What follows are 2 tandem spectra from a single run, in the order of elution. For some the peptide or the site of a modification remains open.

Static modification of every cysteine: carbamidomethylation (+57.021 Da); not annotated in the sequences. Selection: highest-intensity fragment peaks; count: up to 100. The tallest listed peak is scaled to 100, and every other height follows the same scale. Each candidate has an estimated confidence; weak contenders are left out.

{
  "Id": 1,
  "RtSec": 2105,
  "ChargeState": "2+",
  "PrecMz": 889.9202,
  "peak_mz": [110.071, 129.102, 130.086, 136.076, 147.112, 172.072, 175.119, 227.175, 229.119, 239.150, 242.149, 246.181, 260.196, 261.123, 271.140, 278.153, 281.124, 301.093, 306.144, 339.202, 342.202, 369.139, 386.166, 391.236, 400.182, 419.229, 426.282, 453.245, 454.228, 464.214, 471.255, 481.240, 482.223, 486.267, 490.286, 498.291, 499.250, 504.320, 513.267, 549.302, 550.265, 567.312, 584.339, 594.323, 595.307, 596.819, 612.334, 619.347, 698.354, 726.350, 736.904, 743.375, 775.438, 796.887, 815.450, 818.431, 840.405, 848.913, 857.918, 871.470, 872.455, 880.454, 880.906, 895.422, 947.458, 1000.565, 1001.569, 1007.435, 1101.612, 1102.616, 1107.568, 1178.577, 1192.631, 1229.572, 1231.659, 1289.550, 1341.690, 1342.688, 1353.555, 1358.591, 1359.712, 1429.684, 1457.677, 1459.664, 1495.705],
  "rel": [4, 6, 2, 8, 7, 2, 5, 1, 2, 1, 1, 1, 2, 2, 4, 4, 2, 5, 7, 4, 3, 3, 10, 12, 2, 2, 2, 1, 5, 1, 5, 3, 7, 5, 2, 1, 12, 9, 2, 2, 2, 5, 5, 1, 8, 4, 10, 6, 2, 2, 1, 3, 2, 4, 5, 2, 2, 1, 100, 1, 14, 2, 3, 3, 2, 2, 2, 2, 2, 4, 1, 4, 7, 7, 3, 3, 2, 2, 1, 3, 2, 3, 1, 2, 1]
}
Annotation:
175.119	y(1) +R
550.265	y(4) +EVM[Oxidation]
1353.555	y(11)
426.282	b(4)
1229.572	b(11)
1457.677	b(13) +EV
486.267	y(4)-64
1289.550	y(11)-64
1459.664	y(13)-64
239.150	b(2)-17
1429.684	a(13)
857.918	prec-64^2
880.906	prec-18^2
Top hit: VRGLPWSCSADEVM[Oxidation]R (90%)

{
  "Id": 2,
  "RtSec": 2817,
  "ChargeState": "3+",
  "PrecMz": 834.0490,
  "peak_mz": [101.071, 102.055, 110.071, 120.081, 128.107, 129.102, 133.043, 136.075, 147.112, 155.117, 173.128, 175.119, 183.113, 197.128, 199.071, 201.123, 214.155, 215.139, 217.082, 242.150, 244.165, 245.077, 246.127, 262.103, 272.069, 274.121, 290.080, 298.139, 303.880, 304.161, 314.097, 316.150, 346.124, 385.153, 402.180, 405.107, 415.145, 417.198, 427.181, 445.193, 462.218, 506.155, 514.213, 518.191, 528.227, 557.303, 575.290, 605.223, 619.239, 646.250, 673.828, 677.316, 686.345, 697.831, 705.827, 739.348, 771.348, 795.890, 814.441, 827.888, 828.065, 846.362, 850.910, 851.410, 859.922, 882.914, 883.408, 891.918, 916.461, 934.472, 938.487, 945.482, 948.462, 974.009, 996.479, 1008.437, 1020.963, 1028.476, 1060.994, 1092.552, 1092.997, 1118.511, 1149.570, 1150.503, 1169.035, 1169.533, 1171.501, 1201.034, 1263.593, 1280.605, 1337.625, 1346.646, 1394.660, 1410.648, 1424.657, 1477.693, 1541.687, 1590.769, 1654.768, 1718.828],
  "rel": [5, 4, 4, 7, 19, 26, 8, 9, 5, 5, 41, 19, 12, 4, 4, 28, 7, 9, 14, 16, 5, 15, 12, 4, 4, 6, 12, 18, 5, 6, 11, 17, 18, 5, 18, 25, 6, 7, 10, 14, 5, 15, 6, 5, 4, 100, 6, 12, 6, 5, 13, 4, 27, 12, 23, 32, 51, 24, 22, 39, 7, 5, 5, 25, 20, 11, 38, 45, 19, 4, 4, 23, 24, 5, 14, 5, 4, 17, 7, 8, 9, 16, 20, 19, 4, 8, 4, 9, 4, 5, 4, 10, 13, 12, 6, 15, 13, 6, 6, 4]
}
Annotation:
175.119	y(1) +R
304.161	y(2) +E
557.303	y(5) +PGV
686.345	y(6) +E
814.441	y(7) +K
945.482	y(8) +M
1092.552	y(9) +F
1149.570	y(10) +G
575.290	y(10)^2
1280.605	y(11) +M
1337.625	y(12) +G
1394.660	y(13) +G
697.831	y(13)^2
1541.687	y(14) +M[Oxidation]
771.348	y(14)^2
1654.768	y(15) +I
827.888	y(15)^2
891.918	y(16)^2 +Q
948.462	y(17)^2 +I
1028.476	y(18)^2 +C
1092.997	y(19)^2 +E
1150.503	y(20)^2 +D
1201.034	y(21)^2 +T
201.123	b(2) +VT
316.150	b(3) +D
445.193	b(4) +E
605.223	b(5) +C
846.362	b(7) +IQ
1263.593	y(11)-17
1477.693	y(14)-64
739.348	y(14)-64^2
1590.769	y(15)-64
795.890	y(15)-64^2
1718.828	y(16)-64
859.922	y(16)-64^2
882.914	y(16)-18^2
883.408	y(16)-17^2
916.461	y(17)-64^2
996.479	y(18)-64^2
1060.994	y(19)-64^2
1118.511	y(20)-64^2
1169.035	y(21)-64^2
183.113	b(2)-18
298.139	b(3)-18
427.181	b(4)-18
173.128	a(2)
417.198	a(4)
199.071	int. TD-18
214.155	int. IQ-28
217.082	int. TD
242.150	int. IQ
245.077	int. DE
246.127	int. CI-28
272.069	int. EC-18
274.121	int. CI
290.080	int. EC
346.124	int. TDE
402.180	int. CIQ
405.107	int. DEC
506.155	int. TDEC
518.191	int. DECI
101.071	immonium Q
102.055	immonium E
120.081	immonium F
133.043	immonium C(cam)
1169.533	y(21)-64^2 13C
Top hit: VTDECIQIM[Oxidation]GGMGFMKEPGVER (55%); or VTDECIQIMGGM[Oxidation]GFMKEPGVER (45%)

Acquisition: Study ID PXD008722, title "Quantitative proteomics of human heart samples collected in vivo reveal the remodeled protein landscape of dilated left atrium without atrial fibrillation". The sample originates from Homo sapiens. Proteolysis was carried out with trypsin. Instrument = Q Exactive; fragmentation = HCD.